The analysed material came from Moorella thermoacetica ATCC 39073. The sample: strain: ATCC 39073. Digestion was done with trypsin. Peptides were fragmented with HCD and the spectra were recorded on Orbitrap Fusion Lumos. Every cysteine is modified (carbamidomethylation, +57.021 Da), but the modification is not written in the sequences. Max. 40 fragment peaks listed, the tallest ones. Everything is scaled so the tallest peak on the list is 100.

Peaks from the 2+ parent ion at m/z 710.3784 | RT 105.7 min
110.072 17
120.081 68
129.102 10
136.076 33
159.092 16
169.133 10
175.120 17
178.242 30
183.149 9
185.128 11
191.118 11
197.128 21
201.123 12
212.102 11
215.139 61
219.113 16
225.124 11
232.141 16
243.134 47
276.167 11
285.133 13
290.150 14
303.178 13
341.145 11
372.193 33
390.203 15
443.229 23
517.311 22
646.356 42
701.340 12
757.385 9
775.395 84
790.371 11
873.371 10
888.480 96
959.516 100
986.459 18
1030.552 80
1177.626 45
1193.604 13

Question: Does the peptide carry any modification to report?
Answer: No, none.

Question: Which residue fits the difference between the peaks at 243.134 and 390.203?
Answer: Between the peaks lies a gap of 147.069, matching phenylalanine (F), for which the residue mass is 147.068.

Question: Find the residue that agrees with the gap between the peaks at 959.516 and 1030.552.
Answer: The interval measures 71.036 and matches alanine (A), residue mass 71.037.

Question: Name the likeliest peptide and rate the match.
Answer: ELFAALEETLAGR
Est. probability: 0.99

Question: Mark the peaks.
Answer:
imm. F 120.081
y1 175.120
int(AL) 185.128
int(FA-CO) 191.118
a2 215.139
int(FA) 219.113
b2-H2O 225.124
y2 232.141
b2 243.134
int(FAA) 290.150
y3 303.178
b3-H2O 372.193
b3 390.203
b4-H2O 443.229
y5 517.311
y6 646.356
y7-H2O 757.385
y7 775.395
y8 888.480
y9 959.516
y10 1030.552
y11 1177.626

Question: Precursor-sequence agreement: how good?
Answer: Theoretical m/z = 710.3775, thus error = +1.2 ppm.